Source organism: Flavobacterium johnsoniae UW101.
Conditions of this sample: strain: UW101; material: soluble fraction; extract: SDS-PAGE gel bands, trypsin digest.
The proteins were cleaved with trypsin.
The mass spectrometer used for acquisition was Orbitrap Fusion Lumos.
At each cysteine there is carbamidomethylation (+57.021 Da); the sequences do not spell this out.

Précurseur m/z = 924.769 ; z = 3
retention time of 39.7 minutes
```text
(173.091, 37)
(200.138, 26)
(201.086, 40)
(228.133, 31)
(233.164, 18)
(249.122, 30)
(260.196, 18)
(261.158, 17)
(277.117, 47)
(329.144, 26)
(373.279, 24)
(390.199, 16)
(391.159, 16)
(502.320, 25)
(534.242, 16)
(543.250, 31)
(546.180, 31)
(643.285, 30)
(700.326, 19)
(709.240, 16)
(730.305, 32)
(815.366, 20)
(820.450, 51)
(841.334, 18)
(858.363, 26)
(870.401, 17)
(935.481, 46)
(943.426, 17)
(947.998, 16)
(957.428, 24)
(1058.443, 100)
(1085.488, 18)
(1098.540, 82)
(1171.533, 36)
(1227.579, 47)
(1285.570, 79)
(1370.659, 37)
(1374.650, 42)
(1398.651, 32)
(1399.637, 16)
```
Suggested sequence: AEQSENRQDLNLFEYDGNFEIIK, high, 99%
Calculated monoisotopic mass: 2771.3039 Da
Matched intensity: 78%
Backbone bonds with an ion: 15 of 22
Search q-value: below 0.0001
From protein: Adenosine 5'-phosphosulfate reductase (cysH, A5FJT3)
Protein's organism: Flavobacterium johnsoniae
Measured neutral mass: 2771.285 Da
Stretches of unproven order: A1-E2, S4-R7, G17-F19, I22-K23
Identified fragments: {"b9": 1058.443, "y9": 1098.540, "b11": 1285.570, "y7": 820.450, "y10": 1227.579, "int FE": 277.117, "y8": 935.481, "y11": 1374.650, "b2": 201.086, "a12": 1370.659, "a2": 173.091, "b10": 1171.533, "b12": 1398.651, "int LN": 228.133, "int FE-CO": 249.122, "b11 2+": 643.285, "int LN-CO": 200.138, "b3": 329.144, "y4": 502.320, "y3": 373.279, "b7": 815.366, "int LF-CO": 233.164, "y2": 260.196, "b8": 943.426, "int LF": 261.158, "int NFE": 391.159, "int LFE": 390.199}